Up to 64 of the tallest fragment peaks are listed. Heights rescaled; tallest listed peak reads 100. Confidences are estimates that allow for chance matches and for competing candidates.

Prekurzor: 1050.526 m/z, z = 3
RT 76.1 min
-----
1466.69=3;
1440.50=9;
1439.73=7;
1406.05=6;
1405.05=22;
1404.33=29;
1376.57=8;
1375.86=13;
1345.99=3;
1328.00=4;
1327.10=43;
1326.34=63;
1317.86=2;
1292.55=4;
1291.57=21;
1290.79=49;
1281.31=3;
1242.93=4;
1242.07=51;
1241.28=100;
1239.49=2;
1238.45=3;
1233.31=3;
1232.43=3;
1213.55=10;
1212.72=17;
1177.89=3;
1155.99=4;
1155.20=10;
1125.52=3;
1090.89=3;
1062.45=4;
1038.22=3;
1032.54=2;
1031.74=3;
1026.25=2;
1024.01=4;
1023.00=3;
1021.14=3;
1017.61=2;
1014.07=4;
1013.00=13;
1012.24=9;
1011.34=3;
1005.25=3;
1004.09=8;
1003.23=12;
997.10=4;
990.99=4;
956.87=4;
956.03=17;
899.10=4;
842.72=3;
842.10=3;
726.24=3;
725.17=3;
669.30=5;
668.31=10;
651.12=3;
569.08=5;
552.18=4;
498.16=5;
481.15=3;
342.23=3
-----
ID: AAQAGVAVGDWVLNIDGENAGSLTHIEAQNK picked at isotope +1 (fairly confident, 90%)
Modifications: none | Formula: C135H214N40O47 | Calculated monoisotopic mass: 3147.5585 Da | Explained intensity: 57% | Stretches of unproven order: A1-Q3, W11-V12, I15-K31
Fragment matches: [(899.10, "y17²⁺"), (956.03, "y18²⁺"), (1013.00, "y19²⁺"), (1155.20, "y21²⁺"), (1212.72, "y22²⁺"), (1241.28, "y23²⁺"), (1290.79, "y24²⁺"), (1326.34, "y25²⁺"), (1375.86, "y26²⁺"), (1404.33, "y27²⁺"), (1439.73, "y28²⁺"), (342.23, "b4"), (498.16, "b6"), (569.08, "b7"), (668.31, "b8"), (725.17, "b9"), (1125.52, "b12"), (1238.45, "b13"), (481.15, "b6-NH3"), (552.18, "b7-NH3"), (1003.23, "y29³⁺ or y19-H2O²⁺"), (669.30, "b8 isotope"), (1239.49, "b13 isotope")]

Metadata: The proteins had been digested by trypsin. The method of fragmentation was CID. The fragment scans are low resolution (about ±0.5 m/z).